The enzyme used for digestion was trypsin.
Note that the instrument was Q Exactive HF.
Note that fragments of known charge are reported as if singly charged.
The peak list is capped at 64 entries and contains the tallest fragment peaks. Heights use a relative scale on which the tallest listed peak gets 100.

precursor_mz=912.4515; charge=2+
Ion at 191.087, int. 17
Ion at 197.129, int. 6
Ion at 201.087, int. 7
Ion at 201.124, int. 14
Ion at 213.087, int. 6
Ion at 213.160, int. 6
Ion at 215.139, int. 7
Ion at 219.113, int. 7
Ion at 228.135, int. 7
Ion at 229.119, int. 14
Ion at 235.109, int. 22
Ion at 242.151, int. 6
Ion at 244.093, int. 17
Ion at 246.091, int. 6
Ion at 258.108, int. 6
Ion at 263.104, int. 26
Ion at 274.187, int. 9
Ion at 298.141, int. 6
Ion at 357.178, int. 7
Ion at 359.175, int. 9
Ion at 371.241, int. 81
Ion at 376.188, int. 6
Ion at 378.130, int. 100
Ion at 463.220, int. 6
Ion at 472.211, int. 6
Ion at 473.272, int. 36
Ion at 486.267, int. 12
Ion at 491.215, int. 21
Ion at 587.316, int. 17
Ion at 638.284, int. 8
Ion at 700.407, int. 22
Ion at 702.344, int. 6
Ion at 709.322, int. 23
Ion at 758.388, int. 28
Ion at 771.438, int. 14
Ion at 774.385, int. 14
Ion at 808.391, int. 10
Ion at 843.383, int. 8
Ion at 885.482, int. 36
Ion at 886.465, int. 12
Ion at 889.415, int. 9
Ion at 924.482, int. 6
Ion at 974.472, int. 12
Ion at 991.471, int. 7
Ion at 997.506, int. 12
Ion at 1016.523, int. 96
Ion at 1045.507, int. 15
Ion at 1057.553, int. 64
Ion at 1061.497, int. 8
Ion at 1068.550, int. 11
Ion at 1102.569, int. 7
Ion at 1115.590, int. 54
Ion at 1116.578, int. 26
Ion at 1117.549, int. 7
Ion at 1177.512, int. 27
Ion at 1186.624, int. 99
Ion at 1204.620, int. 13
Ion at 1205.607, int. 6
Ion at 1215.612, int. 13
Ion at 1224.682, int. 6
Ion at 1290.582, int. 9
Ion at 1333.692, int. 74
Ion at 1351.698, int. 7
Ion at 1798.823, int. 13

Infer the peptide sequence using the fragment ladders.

In neutral form, the 2+ precursor at m/z 912.4515 has a mass of 1822.888 Da.

y ladder, starting at 19.018 for water plus a proton, read from the C-terminus:
y2 274.187: +255.169 = a gap consistent with R + V
y3 371.241: +97.054 = P
y4 486.267: +115.026 = D
y5 587.316: +101.049 = T
y6 700.407: +113.091 = L/I
y7 771.438: +71.031 = A
y8 885.482: +114.044 = N
y9 1016.523: +131.041 = M
y10 1115.590: +99.067 = V
y11 1186.624: +71.034 = A
y12 1333.692: +147.068 = F
What remains between the final y ion and the whole peptide (MH+)? 490.20 = residues not identified by this step

b ions: N-terminus first, starting mass one proton (1.007):
b2 263.104: +262.097 = a gap consistent with D + F, or M + M
b3 378.130: +115.026 = D
b4 491.215: +113.085 = L/I
b5 638.284: +147.069 = F
b6 709.322: +71.038 = A
b7 808.391: +99.069 = V

Sequence with mass gaps: [262.097 Da]DLFAVMNALTDP[255.169 Da]. L = Leu or Ile.

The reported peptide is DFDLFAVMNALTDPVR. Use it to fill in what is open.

Gap 262.097 -> DF (262.095)
Gap 255.169 -> VR (255.170)
Peptide mass: 1822.892 Da (calculated).

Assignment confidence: secure, 99%
Matched peaks: 274.187 y(2) +VR, 371.241 y(3) +P, 486.267 y(4) +D, 587.316 y(5) +T, 700.407 y(6) +L, 771.438 y(7) +A, 885.482 y(8) +N, 1016.523 y(9) +M, 1115.590 y(10) +V, 1186.624 y(11) +A, 1333.692 y(12) +F, 263.104 b(2) +DF, 378.130 b(3) +D, 491.215 b(4) +L, 638.284 b(5) +F, 709.322 b(6) +A, 808.391 b(7) +V, 235.109 a(2), 463.220 a(4), 197.129 internal PV, 201.124 internal DL-CO, 213.087 internal DP, 215.139 internal LT, 219.113 internal FA, 229.119 internal DL, 246.091 internal MN, 376.188 internal FDL